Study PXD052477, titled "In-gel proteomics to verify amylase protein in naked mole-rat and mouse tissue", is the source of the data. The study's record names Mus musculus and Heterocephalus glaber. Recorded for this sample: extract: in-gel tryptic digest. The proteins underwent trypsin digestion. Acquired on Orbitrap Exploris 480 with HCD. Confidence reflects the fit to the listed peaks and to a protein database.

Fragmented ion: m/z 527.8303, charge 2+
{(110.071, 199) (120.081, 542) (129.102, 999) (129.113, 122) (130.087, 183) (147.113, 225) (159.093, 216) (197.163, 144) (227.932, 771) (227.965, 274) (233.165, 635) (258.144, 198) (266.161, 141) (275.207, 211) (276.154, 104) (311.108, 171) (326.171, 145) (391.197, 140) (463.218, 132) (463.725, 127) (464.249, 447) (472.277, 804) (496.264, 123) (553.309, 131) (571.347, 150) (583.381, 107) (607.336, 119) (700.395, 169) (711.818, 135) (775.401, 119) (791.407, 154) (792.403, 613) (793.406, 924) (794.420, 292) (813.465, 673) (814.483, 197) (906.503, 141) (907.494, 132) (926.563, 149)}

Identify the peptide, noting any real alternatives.
KIIEVPVEK
Match confidence: high

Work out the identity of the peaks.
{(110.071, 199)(?) (120.081, 542)(?) (129.102, 999)(y1-H2O) (129.113, 122)(?) (130.087, 183)(y1-NH3) (147.113, 225)(y1) (159.093, 216)(?) (197.163, 144)(?) (227.932, 771)(?) (227.965, 274)(?) (233.165, 635)(?) (258.144, 198)(y2-H2O) (266.161, 141)(?) (275.207, 211)(?) (276.154, 104)(y2) (311.108, 171)(?) (326.171, 145)(int EVP) (391.197, 140)(?) (463.218, 132)(?) (463.725, 127)(?) (464.249, 447)(?) (472.277, 804)(y4) (496.264, 123)(?) (553.309, 131)(?) (571.347, 150)(y5) (583.381, 107)(b5) (607.336, 119)(?) (700.395, 169)(y6) (711.818, 135)(?) (775.401, 119)(?) (791.407, 154)(?) (792.403, 613)(?) (793.406, 924)(?) (794.420, 292)(?) (813.465, 673)(y7) (814.483, 197)(?) (906.503, 141)(?) (907.494, 132)(?) (926.563, 149)(y8)}

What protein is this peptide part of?
DnaJ homolog subfamily A member 4 isoform X1 (Dnaja4, A0AAX6QBF3, Heterocephalus glaber), residues 207 to 215; the same sequence is also encoded elsewhere (other genes: 1).

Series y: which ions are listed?
y1, y2, y4, y5, y6, y7 and y8.

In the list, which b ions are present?
b5.